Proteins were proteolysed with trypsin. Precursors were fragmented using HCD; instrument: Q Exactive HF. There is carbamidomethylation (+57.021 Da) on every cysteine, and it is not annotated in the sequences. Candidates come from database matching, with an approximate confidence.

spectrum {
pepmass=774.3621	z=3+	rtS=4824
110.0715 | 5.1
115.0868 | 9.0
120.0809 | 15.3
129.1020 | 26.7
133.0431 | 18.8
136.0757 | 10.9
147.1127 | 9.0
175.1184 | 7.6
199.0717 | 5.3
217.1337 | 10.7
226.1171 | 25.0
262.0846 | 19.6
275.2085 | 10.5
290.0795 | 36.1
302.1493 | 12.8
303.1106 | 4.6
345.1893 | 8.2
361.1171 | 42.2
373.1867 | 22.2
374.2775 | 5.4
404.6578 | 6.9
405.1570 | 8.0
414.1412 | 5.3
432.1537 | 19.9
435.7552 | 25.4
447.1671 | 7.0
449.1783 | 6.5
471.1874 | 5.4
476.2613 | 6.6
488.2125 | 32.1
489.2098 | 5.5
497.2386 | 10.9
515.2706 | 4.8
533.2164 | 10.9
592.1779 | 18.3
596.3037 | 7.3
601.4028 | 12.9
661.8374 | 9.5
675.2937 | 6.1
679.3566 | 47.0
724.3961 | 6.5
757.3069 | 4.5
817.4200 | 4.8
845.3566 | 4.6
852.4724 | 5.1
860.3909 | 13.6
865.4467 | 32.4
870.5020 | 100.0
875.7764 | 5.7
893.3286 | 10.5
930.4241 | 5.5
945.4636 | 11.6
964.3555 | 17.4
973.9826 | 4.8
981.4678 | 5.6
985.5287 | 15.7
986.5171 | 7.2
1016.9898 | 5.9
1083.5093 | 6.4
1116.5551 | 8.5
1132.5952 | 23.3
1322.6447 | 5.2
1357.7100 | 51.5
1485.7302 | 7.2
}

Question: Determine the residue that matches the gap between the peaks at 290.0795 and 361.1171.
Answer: Observed difference: 71.0376. Matching residue: alanine (A). Residue mass: 71.0371.

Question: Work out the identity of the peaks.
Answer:
m/z 147.1127: y1 +K
m/z 275.2085: y2 +K
m/z 374.2775: y3 +V
m/z 601.4028: y5 +NI
m/z 870.5020: y8 +PGD
m/z 435.7552: y8++
m/z 985.5287: y9 +D
m/z 1132.5952: y10 +F
m/z 1357.7100: y12 +PQ
m/z 679.3566: y12++
m/z 865.4467: y16++
m/z 945.4636: y17++ +C
m/z 290.0795: b2 +CE
m/z 361.1171: b3 +A
m/z 432.1537: b4 +A
m/z 893.3286: b8
m/z 964.3555: b9 +A
m/z 129.1020: y1-H2O
m/z 414.1412: b4-H2O
m/z 133.0431: a1
m/z 262.0846: a2
m/z 226.1171: int(PQ)
m/z 302.1493: int(PFG)
m/z 303.1106: int(AAC)
m/z 373.1867: int(PQF)
m/z 405.1570: int(CPF)
m/z 488.2125: int(PQFD)
m/z 596.3037: int(PGDNIV)
m/z 120.0809: imm(F)

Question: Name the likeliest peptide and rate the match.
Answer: CEAACPFGAPQFDPGDNIVKK
Estimated probability: 99%